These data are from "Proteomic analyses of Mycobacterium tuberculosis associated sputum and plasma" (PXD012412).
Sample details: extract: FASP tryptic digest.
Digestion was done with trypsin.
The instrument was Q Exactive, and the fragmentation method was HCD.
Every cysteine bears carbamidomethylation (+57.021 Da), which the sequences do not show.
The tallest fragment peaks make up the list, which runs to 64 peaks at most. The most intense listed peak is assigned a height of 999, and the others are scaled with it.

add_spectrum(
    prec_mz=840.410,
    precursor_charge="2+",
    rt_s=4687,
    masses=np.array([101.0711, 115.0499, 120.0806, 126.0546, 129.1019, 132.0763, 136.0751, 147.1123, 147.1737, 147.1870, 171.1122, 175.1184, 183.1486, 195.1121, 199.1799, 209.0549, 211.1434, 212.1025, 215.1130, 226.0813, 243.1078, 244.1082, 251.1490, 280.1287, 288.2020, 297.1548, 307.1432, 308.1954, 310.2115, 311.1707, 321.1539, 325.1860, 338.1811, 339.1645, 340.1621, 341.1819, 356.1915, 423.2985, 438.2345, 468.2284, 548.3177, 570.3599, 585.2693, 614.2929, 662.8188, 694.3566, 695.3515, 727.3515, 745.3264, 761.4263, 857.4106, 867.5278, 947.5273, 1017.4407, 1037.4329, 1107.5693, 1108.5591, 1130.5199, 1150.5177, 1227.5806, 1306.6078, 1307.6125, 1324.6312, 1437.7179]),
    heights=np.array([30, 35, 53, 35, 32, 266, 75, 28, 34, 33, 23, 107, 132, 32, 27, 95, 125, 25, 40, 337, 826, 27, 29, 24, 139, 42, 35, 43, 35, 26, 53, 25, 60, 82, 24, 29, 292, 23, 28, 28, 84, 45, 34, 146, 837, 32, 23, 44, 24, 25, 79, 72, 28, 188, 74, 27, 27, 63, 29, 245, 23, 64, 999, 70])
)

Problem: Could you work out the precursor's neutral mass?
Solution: 1678.805 Da. Working: subtract the proton mass 1.00728 from the m/z, then multiply by 2.

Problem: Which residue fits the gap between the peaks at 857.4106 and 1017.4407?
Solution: The two peaks differ by 160.0301; this matches cysteine (C) with carbamidomethylation, residue mass 160.0306.

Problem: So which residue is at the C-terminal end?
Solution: The residue is arginine (R).

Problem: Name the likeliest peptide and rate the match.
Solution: NQLPPICYNYEIR [firm, 99%]

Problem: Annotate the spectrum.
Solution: 101.07 [imm Q], 136.08 [imm Y], 175.12 [y1], 183.15 [int(LP-CO)], 195.11 [int(PP)], 211.14 [int(LP)], 215.11 [a2], 226.08 [b2-NH3], 243.11 [b2], 288.20 [y2], 308.20 [int(LPP)], 338.18 [b3-H2O], 339.16 [b3-NH3], 356.19 [b3], 468.23 [int(PPIC)], 614.29 [y9²⁺], 662.82 [y10²⁺], 745.33 [int(PPICYN)], 857.41 [y6], 1017.44 [y7], 1130.52 [y8], 1227.58 [y9], 1307.61 [y10-NH3], 1324.63 [y10], 1437.72 [y11]

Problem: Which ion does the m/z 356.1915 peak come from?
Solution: m/z 356.1915 is assigned as b3, that is, the first 3 residues (NQL), charge 1+.

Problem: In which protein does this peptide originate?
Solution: Mucin-5AC (MUC5AC, P98088, Homo sapiens), residues 1655 to 1667.